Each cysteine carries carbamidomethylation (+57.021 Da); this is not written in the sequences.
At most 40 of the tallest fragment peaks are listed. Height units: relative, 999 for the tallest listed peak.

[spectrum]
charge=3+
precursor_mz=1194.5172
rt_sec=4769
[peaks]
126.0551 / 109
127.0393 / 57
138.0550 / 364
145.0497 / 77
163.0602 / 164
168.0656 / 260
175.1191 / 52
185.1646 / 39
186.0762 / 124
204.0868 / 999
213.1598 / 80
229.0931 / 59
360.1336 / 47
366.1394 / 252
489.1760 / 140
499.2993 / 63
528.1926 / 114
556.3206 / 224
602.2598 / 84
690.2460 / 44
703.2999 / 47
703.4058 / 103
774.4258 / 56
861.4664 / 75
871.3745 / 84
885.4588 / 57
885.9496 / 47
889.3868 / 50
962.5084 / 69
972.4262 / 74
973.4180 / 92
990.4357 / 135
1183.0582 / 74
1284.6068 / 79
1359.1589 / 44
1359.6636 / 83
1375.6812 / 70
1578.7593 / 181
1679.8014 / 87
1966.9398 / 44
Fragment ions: 175.1191: y1 +R | 499.2993: y4 +PNL | 556.3206: y5 +G | 774.4258: y7 +AF | 861.4664: y8 +S | 962.5084: y9 +T | 1375.6812: y13 | 229.0931: b2 +NN | 360.1336: b3 +M | 489.1760: b4 +E | 602.2598: b5 +I | 889.3868: b7 +TW | 990.4357: b8 +T | 871.3745: b7-18 | 972.4262: b8-18 | 973.4180: b8-17 | 138.0550: oxonium HexNAc fragment | 168.0656: oxonium HexNAc-2H2O | 186.0762: oxonium HexNAc-H2O | 204.0868: oxonium HexNAc | 366.1394: oxonium HexHexNAc | 528.1926: oxonium Hex2HexNAc | 1183.0582: Y0^2 | 1284.6068: Y1^2
Best candidate: NNMEITWTPMN[+1216.4229]ATSAFGPNLR (0.90)
Modifications: an N-glycan of composition HexNAc2Hex5 on N11
Elemental formula: C148H233N31O67S2
Theoretical neutral mass: 3580.5220 Da
Error: +2.2 ppm
Intensity explained: 74%
Protein match: Neurofascin (Nfasc, P97685)

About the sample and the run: The sample originates from Rattus norvegicus. Recorded for this sample: strain: Sprague-Dawley; material: primary hippocampal neurons; extract: streptavidin pull-down of biotinylated proteins. Enzyme: trypsin. Fragmented by HCD.